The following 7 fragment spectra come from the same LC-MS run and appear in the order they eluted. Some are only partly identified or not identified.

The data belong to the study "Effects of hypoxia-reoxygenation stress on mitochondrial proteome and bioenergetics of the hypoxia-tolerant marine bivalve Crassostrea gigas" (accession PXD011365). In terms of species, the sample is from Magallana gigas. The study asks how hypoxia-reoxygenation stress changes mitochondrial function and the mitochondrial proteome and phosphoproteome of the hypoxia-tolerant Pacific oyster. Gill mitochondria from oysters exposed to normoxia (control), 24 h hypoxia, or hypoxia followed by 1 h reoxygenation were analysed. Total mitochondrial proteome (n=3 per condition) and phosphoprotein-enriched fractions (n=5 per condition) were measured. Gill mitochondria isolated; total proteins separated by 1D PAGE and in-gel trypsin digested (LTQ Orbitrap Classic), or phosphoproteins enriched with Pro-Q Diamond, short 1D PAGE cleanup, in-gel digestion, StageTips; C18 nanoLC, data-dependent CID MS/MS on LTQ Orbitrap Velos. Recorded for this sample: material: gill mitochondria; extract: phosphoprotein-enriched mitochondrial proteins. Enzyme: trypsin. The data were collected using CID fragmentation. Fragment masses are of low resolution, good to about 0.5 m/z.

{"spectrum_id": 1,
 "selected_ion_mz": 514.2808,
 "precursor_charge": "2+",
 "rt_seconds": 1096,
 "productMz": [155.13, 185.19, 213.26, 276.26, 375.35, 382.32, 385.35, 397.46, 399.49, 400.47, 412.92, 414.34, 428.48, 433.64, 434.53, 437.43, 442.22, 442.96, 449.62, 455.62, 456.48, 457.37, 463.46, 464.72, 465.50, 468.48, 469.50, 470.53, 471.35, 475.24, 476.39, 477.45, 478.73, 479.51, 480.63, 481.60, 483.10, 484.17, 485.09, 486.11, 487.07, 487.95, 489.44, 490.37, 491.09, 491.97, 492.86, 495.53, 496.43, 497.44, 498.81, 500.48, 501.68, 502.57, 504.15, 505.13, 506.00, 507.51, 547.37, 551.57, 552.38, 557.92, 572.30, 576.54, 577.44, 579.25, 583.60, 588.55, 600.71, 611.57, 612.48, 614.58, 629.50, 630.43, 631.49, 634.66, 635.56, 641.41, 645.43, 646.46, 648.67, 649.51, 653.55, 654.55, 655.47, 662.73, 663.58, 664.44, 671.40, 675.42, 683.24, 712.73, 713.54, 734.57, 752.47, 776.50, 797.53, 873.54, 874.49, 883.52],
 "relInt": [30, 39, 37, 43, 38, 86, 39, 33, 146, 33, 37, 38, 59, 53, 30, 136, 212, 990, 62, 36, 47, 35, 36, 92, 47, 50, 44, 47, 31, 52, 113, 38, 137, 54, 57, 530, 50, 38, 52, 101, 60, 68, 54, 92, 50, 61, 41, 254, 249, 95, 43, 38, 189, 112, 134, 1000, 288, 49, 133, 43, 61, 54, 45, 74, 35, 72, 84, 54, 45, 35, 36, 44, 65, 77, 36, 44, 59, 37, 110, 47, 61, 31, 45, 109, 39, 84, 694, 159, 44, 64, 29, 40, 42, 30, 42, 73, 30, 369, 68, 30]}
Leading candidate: GPPTQATVTR
Conf.: firm, 99%
Elemental formula: C43H74N14O15
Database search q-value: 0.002
Measured neutral mass: 1026.547 Da
Interpreted peaks: 155.13 b2 | 276.26 y2 | 375.35 y3 | 437.43 y8(2+) | 476.39 y4 | 477.45 y4 iso1 | 481.60 b5 | 486.11 y9(2+) | 505.13 p-H2O(2+) | 547.37 y5 | 552.38 b6 | 675.42 y6 | 752.47 b8 | 776.50 y7 | 873.54 y8 | 874.49 y8 iso1

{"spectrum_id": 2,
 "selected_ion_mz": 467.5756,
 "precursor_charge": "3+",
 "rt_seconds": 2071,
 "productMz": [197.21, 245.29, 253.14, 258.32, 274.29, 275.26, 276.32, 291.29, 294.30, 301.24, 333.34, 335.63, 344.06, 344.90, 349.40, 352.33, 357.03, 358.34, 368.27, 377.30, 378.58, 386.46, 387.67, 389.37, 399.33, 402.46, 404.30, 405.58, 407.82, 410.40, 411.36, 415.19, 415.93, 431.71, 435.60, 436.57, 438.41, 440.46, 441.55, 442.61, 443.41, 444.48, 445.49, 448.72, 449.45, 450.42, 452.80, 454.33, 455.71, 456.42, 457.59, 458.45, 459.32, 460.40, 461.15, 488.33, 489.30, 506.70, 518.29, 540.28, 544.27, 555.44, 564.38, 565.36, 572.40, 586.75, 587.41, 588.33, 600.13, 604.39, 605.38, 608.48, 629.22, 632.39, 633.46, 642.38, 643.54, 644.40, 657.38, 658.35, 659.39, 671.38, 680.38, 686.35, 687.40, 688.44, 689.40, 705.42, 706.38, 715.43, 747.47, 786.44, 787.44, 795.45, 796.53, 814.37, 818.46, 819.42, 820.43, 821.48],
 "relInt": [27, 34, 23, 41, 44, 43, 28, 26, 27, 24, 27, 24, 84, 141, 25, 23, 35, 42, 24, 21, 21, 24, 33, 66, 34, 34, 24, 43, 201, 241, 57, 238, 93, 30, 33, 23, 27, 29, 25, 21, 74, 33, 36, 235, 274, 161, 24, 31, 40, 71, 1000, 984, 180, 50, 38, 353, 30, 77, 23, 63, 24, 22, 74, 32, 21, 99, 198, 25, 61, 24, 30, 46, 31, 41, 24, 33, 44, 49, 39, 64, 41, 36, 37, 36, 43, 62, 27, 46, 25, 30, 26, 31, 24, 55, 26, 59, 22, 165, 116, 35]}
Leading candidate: NAKN[Deamidated]GAEQVVDVR
Conf.: good, 90%
Elemental formula: C57H97N19O22
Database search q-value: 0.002
Measured neutral mass: 1399.705 Da
Interpreted peaks: 274.29 y2 | 344.06 b7(2+) | 407.82 b8(2+) | 449.45 y8-H2O(2+) | 457.59 b9(2+) | 488.33 y4 | 489.30 y4 iso1 | 587.41 y5 | 588.33 y5 iso1 | 686.35 b7 | 715.43 y6 | 814.37 b8

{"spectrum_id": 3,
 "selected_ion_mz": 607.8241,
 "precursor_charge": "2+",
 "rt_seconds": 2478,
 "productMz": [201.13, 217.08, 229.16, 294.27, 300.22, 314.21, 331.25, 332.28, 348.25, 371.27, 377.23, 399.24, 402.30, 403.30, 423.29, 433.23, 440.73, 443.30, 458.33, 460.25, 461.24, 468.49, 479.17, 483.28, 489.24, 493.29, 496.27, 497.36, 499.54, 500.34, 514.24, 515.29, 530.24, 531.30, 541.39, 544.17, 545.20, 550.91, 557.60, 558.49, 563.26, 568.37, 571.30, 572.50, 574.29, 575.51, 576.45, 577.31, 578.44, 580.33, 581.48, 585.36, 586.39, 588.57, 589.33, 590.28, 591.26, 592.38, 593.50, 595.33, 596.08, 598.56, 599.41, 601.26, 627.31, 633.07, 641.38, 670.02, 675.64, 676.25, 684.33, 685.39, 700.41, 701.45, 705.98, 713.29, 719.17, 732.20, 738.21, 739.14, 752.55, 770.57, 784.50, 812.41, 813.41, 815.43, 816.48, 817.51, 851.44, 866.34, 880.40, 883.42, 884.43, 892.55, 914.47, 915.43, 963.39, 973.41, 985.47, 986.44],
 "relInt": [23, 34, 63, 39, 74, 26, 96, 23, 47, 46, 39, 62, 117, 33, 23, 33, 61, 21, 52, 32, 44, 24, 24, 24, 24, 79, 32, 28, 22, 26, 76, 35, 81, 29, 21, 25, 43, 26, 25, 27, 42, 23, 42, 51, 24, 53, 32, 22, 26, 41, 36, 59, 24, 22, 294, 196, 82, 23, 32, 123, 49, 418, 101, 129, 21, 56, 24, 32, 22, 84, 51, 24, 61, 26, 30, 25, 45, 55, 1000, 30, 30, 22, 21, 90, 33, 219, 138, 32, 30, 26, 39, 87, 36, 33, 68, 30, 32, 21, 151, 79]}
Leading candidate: VEAVDVAQAPSK via the M+1 peak
Conf.: firm, 99%
Elemental formula: C52H88N14O19
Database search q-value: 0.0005
Species: Magallana gigas
Measured neutral mass: 1213.634 Da (M+1 peak)
Interpreted peaks: 201.13 a2 | 217.08 y2-NH3 | 229.16 b2 | 300.22 b3 | 314.21 y3-NH3 | 331.25 y3 | 371.27 a4 | 399.24 b4 | 402.30 y4 | 403.30 y4 iso1 | 496.27 b5-H2O | 514.24 b5 | 515.29 b5 iso1 | 530.24 y5 | 531.30 y5 iso1 | 595.33 b6-H2O | 598.56 p-H2O(2+) | 601.26 y6 | 684.33 b7 | 685.39 b7 iso1 | 700.41 y7 | 701.45 y7 iso1 | 812.41 b8 | 813.41 b8 iso1 | 815.43 y8 | 816.48 y8 iso1 | 883.42 b9 | 884.43 b9 iso1 | 914.47 y9 | 915.43 y9 iso1 | 985.47 y10 | 986.44 y10 iso1

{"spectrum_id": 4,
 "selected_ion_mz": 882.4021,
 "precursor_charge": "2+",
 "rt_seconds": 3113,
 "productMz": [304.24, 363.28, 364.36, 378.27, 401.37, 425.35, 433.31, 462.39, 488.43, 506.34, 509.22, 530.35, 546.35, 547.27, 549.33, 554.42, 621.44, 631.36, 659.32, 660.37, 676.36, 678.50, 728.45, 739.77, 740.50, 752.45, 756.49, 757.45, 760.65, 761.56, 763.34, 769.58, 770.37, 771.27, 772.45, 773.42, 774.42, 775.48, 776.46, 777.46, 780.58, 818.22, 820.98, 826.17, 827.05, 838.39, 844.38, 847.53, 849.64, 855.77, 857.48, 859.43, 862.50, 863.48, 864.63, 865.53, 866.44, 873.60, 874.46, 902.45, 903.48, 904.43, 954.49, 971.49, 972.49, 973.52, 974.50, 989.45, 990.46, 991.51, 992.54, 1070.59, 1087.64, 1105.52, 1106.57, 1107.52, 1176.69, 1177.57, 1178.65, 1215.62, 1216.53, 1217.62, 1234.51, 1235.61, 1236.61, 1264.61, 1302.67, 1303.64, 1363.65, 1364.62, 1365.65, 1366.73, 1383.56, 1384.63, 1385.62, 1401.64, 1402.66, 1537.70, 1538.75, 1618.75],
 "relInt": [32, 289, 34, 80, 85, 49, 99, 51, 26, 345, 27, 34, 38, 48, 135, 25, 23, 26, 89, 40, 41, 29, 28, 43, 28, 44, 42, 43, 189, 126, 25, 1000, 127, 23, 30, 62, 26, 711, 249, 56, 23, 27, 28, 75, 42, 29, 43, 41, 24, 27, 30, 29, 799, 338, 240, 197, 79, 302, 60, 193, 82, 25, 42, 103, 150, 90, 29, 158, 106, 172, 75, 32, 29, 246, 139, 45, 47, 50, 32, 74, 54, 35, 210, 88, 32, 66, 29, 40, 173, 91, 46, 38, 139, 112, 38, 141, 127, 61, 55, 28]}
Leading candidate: ILC[Propionamide]EENESPESVSEK
Conf.: good, 90%
Elemental formula: C72H118N18O31S
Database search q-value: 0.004
Measured neutral mass: 1762.790 Da
Interpreted peaks: 363.28 y3 | 364.36 y3 iso1 | 401.37 b3 | 462.39 y4 | 530.35 b4 | 549.33 y5 | 631.36 a5 | 659.32 b5 | 678.50 y6 | 756.49 b6-NH3 | 757.45 y7-H2O | 769.58 y13(2+) | 773.42 b6 | 774.42 b6 iso1 | 775.48 y7 | 776.46 y7 iso1 | 844.38 y8-H2O | 862.50 y8 | 863.48 y8 iso1 | 873.60 p-H2O(2+) | 902.45 b7 | 903.48 b7 iso1 | 971.49 b8-H2O | 972.49 b8-NH3 | 989.45 b8 | 990.46 b8 iso1 | 991.51 y9 | 992.54 y9 iso1 | 1105.52 y10 | 1106.57 y10 iso1 | 1215.62 b10 | 1234.51 y11 | 1235.61 y11 iso1 | 1302.67 b11 | 1363.65 y12 | 1364.62 y12 iso1 | 1383.56 b12-H2O | 1401.64 b12 | 1402.66 b12 iso1 | 1537.70 y13 | 1538.75 y13 iso1

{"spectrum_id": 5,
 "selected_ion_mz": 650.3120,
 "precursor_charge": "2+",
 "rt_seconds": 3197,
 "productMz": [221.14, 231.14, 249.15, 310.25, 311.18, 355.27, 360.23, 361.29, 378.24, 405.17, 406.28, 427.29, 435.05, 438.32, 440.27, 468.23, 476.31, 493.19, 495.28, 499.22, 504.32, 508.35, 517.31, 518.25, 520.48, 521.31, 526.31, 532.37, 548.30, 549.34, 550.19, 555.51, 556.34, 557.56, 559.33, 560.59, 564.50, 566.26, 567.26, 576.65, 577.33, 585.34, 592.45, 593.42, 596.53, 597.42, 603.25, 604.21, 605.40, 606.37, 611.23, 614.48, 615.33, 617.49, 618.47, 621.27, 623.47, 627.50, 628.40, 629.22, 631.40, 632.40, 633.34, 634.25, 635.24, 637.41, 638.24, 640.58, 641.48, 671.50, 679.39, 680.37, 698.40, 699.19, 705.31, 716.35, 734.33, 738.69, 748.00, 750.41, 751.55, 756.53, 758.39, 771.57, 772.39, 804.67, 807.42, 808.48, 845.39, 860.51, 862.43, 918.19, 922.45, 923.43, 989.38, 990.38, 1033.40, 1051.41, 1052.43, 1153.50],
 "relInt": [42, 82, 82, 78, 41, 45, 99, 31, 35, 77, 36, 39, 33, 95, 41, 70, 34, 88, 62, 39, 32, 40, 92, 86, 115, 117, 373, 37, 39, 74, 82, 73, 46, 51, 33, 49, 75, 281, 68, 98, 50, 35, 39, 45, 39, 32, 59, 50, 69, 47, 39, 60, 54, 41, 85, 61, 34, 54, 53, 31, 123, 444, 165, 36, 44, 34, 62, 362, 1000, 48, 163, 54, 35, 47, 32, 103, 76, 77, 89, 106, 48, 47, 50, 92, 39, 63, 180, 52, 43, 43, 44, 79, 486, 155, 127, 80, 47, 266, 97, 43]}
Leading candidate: FTEN[Deamidated]GAIQQYK
Conf.: firm, 99%
Elemental formula: C58H86N14O20
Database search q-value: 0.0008
Measured neutral mass: 1298.609 Da
Interpreted peaks: 221.14 a2 | 231.14 b2-H2O | 249.15 b2 | 310.25 y2 | 360.23 b3-H2O | 361.29 b3-H2O iso1 | 378.24 b3 | 438.32 y3 | 493.19 b4 | 517.31 y9-H2O(2+) | 526.31 y9(2+) | 548.30 y4-H2O | 550.19 b5 | 566.26 y4 | 567.26 y4 iso1 | 603.25 b6-H2O | 621.27 b6 | 641.48 p-H2O(2+) | 679.39 y5 | 680.37 y5 iso1 | 716.35 b7-H2O | 734.33 b7 | 750.41 y6 | 751.55 y6 iso1 | 807.42 y7 | 808.48 y7 iso1 | 845.39 b8-NH3 | 862.43 b8 | 922.45 y8 | 923.43 y8 iso1 | 1051.41 y9 | 1052.43 y9 iso1 | 1153.50 b10

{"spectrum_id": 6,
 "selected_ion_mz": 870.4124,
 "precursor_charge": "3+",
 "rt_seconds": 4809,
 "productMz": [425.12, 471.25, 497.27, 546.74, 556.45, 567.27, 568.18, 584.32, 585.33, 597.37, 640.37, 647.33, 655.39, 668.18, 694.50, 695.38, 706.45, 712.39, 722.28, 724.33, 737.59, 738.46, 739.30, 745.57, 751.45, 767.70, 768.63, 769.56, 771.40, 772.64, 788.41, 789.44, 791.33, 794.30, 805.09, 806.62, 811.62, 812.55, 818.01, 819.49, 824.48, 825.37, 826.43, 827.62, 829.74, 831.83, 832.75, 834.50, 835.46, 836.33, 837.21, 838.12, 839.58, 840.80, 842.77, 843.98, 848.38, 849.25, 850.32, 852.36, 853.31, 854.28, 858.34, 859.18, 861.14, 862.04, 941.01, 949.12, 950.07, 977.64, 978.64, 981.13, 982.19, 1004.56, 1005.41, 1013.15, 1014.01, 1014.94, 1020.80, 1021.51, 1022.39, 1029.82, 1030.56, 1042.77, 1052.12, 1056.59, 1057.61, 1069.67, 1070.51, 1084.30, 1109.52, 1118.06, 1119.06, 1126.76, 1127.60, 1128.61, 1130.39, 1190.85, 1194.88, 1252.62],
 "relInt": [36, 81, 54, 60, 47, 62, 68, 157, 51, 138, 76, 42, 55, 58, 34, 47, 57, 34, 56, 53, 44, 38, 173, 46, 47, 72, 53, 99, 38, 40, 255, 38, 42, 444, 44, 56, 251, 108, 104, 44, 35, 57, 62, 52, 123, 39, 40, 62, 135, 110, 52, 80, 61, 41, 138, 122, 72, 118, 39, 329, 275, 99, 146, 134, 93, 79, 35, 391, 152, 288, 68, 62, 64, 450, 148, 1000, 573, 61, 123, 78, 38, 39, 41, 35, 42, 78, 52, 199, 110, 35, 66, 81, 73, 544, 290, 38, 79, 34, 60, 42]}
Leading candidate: DLQNIQM[Oxidation]QSNQVTDESLESTRR via the M+1 peak
Conf.: good, 85%
Other candidates: something else - speculative, 15%
Elemental formula: C103H174N34O43S
Measured neutral mass: 2608.215 Da (M+1 peak)
Interpreted peaks: 471.25 b4 | 584.32 b5 | 585.33 b5 iso1 | 597.37 y10(2+) | 712.39 b6 | 794.30 y20(3+) | 811.62 y14(2+) | 848.38 y7 | 949.12 y16(2+) | 977.64 y8 | 978.64 y8 iso1 | 1013.15 y17(2+) | 1069.67 y18(2+) | 1126.76 y19(2+)

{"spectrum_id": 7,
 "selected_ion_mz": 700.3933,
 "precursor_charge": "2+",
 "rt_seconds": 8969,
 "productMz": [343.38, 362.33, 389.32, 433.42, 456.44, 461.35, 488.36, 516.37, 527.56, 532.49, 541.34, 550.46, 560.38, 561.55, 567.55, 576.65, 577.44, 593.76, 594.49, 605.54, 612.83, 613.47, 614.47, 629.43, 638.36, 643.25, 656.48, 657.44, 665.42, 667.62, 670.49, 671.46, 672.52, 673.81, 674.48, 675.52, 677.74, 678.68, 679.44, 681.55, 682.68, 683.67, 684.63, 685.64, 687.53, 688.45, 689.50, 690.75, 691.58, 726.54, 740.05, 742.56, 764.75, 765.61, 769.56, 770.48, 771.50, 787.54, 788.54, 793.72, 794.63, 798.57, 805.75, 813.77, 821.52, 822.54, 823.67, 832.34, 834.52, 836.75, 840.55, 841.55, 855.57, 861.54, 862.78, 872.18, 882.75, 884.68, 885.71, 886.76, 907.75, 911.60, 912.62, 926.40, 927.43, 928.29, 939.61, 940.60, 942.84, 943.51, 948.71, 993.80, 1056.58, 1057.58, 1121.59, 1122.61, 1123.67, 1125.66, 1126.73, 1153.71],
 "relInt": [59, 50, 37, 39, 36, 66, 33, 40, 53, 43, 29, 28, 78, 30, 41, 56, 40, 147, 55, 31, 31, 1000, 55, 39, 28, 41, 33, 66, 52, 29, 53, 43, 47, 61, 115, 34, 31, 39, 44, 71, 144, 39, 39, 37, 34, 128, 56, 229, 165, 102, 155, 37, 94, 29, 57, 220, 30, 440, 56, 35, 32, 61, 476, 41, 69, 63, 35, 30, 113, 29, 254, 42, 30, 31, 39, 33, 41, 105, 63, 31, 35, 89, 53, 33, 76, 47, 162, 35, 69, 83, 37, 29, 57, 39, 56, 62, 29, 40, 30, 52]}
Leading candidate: not identified
Measured neutral mass: 1398.772 Da